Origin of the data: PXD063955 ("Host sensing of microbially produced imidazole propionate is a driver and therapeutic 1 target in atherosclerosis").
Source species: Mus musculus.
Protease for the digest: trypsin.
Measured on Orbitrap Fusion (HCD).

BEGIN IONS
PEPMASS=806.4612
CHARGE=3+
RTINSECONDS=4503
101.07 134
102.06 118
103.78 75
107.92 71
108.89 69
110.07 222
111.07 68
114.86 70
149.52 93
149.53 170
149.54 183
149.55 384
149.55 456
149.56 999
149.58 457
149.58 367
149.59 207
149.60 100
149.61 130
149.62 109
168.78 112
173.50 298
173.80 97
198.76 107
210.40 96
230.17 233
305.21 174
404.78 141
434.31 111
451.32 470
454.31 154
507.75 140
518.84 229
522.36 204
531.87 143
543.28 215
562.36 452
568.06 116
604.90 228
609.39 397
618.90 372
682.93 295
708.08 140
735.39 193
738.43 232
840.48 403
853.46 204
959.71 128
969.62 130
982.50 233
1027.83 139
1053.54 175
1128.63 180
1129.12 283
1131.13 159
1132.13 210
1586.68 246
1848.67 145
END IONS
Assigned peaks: 451.32 (y1 +K[+304.2071]); 522.36 (y2 +A); 609.39 (y3 +S); 738.43 (y4 +E); 853.46 (y5 +D); 982.50 (y6 +E); 1053.54 (y7 +A); 404.78 (b2^2+ +[+304.2071]-K[+304.2071]A); 454.31 (b3^2+ +V); 518.84 (b4^2+ +E); 562.36 (b5^2+ +S); 618.90 (b6^2+ +I); 682.93 (b7^2+ +Q); 840.48 (b10^2+ +AED); 101.07 (Q immonium); 102.06 (E immonium); 305.21 (intact tag)
ID: [+304.2071]-K[+304.2071]AVESIQAEDESAK[+304.2071]
Confidence in the match: 0.99
PTMs: a TMTpro tag on the N-terminus, a TMTpro tag on K1 and a TMTpro tag on K14 | Error: -0.6 ppm | Matched intensity: 35% | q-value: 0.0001 | Taxon: Mus musculus | Order not shown by the fragments: K1-A2